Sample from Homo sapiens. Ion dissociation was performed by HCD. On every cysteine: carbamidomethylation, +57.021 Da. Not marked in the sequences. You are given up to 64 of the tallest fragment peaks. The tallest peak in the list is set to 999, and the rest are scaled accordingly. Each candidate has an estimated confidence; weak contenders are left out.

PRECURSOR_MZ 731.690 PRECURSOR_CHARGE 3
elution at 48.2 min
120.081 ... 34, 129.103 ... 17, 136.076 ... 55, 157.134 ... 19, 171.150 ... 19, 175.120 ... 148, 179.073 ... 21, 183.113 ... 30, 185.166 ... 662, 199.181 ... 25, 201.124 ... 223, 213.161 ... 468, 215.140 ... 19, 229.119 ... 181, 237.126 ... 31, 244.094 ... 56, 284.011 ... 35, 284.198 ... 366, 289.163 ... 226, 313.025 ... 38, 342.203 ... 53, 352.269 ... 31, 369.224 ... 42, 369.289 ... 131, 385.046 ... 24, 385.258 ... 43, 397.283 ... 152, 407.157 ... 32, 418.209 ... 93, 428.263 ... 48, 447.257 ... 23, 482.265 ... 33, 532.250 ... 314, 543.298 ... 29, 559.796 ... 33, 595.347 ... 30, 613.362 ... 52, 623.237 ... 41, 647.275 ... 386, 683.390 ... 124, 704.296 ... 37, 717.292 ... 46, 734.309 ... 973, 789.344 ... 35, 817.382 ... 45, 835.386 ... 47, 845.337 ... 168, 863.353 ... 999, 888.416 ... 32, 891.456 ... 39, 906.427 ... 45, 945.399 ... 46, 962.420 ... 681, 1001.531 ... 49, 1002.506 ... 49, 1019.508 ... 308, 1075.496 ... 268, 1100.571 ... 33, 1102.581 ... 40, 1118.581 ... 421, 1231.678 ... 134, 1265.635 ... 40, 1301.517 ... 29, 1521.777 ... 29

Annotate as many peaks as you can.
y1+ +R 175.120
y2+ +N 289.163
y3+ +E 418.209
y4+ +N 532.250
y5+ +D 647.275
y6+ +S 734.309
y7+ +E 863.353
y8+ +V 962.420
y9+ +L 1075.496
b2+ +LV 213.161
b3+ +A 284.198
b4+ +L 397.283
b6+ +SE 613.362
b8+ +YD 891.456
b9+ +Q 1019.508
b10+ +V 1118.581
y7-H2O+ 845.337
y8-NH3+ 945.399
b6-H2O+ 595.347
b10-H2O+ 1100.571
a2+ 185.166
a4+ 369.289
LS-H2O internal 183.113
LS internal 201.124
VE internal 229.119
DQ internal 244.094
LVE internal 342.203
YDQ internal 407.157
imm Y 136.076

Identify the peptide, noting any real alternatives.
LVALSEYDQVLVESDNENR (90%)